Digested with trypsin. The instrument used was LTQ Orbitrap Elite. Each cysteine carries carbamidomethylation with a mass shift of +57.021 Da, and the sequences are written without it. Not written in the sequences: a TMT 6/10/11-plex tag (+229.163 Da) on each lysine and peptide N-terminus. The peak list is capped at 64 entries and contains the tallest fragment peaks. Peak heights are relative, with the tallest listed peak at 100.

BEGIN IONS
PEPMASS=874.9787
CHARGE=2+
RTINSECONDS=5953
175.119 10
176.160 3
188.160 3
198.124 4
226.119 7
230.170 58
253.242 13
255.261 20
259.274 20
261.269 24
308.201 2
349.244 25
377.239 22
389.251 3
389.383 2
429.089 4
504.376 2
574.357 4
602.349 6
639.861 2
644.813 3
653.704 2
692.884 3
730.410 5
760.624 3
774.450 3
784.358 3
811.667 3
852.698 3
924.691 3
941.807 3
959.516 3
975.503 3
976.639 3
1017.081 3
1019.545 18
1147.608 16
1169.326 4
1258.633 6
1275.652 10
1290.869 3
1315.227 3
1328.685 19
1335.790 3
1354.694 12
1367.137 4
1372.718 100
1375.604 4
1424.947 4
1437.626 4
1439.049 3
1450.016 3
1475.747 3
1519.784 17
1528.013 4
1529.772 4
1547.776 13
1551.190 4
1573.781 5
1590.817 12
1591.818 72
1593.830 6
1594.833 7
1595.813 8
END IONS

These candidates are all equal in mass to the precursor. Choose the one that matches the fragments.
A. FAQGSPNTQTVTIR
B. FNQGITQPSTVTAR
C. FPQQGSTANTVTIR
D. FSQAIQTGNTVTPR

Candidate C. b and y ions matched to peaks: 4 for A, 3 for B, 11 for C and 3 for D.

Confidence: near certain
What each peak is:
y1: 175.12
y3: 389.25
y7: 774.45
y10: 1019.55
y11: 1147.61
y12: 1275.65
y13: 1372.72
b1: 377.24
b3: 602.35
b4: 730.41
b7: 975.50
y12-NH3: 1258.63
y13-H2O: 1354.69
a1: 349.24
a3: 574.36
tag ion: 230.17